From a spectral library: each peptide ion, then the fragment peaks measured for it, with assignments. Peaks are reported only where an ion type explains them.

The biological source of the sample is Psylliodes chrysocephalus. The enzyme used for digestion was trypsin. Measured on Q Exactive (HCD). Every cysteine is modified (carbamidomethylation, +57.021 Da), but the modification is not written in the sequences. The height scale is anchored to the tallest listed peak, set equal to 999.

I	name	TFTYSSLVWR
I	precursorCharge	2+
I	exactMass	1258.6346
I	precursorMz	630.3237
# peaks
{120.081, 259} imm(F)
{136.076, 229} imm(Y)
{175.119, 140} y(1)
{201.123, 50} internal-SL
{221.128, 999} a(2)
{237.124, 126} internal-TY-CO
{249.123, 311} b(2)
{265.117, 41} internal-TY
{332.160, 87} b(3)-H2O
{350.174, 79} b(3)
{361.198, 80} y(2)
{447.227, 41} y(7)-NH3^2+
{460.268, 52} y(3)
{497.262, 62} y(8)-H2O^2+
{570.792, 41} y(9)-H2O^2+
{573.346, 41} y(4)
{660.386, 119} y(5)
{747.415, 342} y(6)
{910.479, 264} y(7)
{1011.525, 478} y(8)
//
Certainty: 99%

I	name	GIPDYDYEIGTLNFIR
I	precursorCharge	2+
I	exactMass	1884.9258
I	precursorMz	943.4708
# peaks
{136.076, 227} imm(Y)
{143.118, 234} a(2)
{171.113, 73} b(2)
{175.119, 225} y(1)
{185.092, 140} internal-PD-CO
{187.144, 180} internal-TL-CO
{213.087, 552} internal-PD
{215.139, 136} internal-TL
{228.134, 66} internal-LN
{279.098, 71} internal-DY
{288.203, 89} y(2)
{435.271, 79} y(3)
{491.177, 636} internal-PDYD
{549.316, 145} y(4)
{662.405, 96} y(5)
{763.448, 143} y(6)
{783.282, 251} internal-PDYDYE
{820.468, 999} y(7)
{849.405, 87} y(14)-H2O^2+
{858.411, 277} y(14)^2+
{933.553, 457} y(8)
{1062.596, 440} y(9)
{1225.657, 324} y(10)
{1340.684, 301} y(11)
{1503.757, 174} y(12)
{1618.773, 136} y(13)
{1715.834, 105} y(14)
//
Certainty: 99%